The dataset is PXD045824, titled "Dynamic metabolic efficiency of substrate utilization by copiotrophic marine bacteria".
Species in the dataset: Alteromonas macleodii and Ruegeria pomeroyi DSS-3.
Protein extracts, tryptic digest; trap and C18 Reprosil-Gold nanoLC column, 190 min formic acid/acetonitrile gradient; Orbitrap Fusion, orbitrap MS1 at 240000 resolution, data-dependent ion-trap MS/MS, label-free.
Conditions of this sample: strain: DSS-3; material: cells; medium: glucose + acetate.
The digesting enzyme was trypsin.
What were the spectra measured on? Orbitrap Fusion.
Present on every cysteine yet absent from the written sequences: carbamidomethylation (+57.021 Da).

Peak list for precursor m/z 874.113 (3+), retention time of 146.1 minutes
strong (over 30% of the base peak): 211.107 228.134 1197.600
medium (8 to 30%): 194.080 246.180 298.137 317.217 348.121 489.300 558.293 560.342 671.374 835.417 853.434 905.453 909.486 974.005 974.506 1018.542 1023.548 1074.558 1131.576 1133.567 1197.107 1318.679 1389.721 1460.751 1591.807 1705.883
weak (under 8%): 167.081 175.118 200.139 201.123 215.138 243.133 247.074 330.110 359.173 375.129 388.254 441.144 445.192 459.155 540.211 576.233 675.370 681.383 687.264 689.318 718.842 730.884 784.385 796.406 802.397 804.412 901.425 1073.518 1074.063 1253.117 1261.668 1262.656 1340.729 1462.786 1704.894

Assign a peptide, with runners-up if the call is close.
VQMDTVELLMAAGKDITEDATAAVK [99%]

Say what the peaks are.
y2 at 246.180, y3 at 317.217, y4 at 388.254, y5 at 489.300, y6 at 560.342, y7 at 675.370, y8 at 804.412, y9 at 905.453, y10 at 1018.542, y11 at 1133.567, y12 at 1261.668, y13 at 1318.679, y14 at 1389.721, y15 at 1460.751, y15 2+ at 730.884, y16 at 1591.807, y16 2+ at 796.406, y17 at 1704.894, y18 2+ at 909.486, y19 2+ at 974.005, y20 2+ at 1023.548, y21 2+ at 1074.063, y22 2+ at 1131.576, y23 2+ at 1197.107, b2 at 228.134, b3 at 359.173, y11-H2O 2+ at 558.293, b2-NH3 at 211.107, a2 at 200.139, TV internal at 201.123, IT internal at 215.138, EL internal at 243.133, MD internal at 247.074, MDT-H2O internal at 330.110, MDT internal at 348.121, DTVE internal at 445.192, y19 2+ 13C at 974.506, y21 2+ 13C at 1074.558, y23 2+ 13C at 1197.600, y17 13C at 1705.883

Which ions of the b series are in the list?
b2 and b3.